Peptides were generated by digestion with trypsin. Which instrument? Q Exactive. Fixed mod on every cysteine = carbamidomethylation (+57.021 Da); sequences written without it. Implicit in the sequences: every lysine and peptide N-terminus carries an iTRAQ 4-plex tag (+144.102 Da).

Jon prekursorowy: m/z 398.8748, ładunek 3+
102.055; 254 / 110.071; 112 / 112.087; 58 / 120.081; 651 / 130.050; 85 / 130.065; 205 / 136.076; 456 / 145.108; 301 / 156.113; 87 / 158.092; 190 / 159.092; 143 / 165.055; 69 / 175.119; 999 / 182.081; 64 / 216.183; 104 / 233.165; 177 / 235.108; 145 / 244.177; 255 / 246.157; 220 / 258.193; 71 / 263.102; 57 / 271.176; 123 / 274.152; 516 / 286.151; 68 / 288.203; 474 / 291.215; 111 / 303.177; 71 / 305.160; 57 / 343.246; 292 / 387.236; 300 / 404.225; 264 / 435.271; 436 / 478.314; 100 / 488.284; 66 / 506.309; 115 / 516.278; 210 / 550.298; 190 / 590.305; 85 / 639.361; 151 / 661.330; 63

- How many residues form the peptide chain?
  Residue count: 8.

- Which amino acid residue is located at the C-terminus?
  Arginine, written R.

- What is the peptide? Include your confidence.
  ELEEDFIR
Certainty: confident, 99%

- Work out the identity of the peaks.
  imm. E at 102.055, imm. R-NH3 at 112.087, imm. F at 120.081, cleaved tag at 145.108, y1-NH3 at 158.092, y1 at 175.119, int(DF-CO) at 235.108, a1 at 246.157, int(DF) at 263.102, y2-NH3 at 271.176, b1 at 274.152, y2 at 288.203, b2 at 387.236, y3 at 435.271, a3 at 488.284, b3 at 516.278, y4 at 550.298, y5-H2O at 661.330

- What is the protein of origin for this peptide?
  Coactosin-like protein (Cotl1, Q9CQI6), residues 119 to 126.

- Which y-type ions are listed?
  y1, y2, y3 and y4.

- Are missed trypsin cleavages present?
  No site was missed.